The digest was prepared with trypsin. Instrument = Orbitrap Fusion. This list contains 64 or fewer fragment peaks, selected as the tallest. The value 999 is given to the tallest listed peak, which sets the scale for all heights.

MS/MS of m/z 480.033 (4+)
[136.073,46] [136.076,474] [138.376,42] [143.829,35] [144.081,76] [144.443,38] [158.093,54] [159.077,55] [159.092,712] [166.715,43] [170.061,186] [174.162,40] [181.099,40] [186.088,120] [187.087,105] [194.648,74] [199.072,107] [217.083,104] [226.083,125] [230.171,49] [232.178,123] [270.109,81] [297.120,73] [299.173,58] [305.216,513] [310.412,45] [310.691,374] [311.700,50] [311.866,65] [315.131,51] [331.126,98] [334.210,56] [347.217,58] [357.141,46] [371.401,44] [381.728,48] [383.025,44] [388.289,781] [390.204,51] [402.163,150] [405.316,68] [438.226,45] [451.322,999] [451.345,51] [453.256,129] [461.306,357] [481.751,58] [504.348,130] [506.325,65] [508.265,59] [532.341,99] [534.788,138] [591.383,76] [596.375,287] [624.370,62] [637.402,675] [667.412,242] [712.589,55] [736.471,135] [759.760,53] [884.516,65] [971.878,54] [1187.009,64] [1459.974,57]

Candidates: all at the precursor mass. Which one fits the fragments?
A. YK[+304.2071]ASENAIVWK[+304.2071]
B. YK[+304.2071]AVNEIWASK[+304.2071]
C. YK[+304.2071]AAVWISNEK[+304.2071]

A - YK[+304.2071]ASENAIVWK[+304.2071].

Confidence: confident, 99%
What each peak is:
451.322	y1
637.402	y2
736.471	y3
596.375	b2
667.412	b3
334.210	b3^2+
534.788	b7^2+
310.691	y2-17^2+
158.093	internal-NA-28
159.077	internal-AS
186.088	internal-NA
199.072	internal-SE-18
217.083	internal-SE
297.120	internal-ENA-18
299.173	internal-NAI
315.131	internal-ENA
331.126	internal-SEN
402.163	internal-ASEN
504.348	internal-K[+304.2071]A
591.383	internal-K[+304.2071]AS
136.076	immonium Y
159.092	immonium W
305.216	tag ion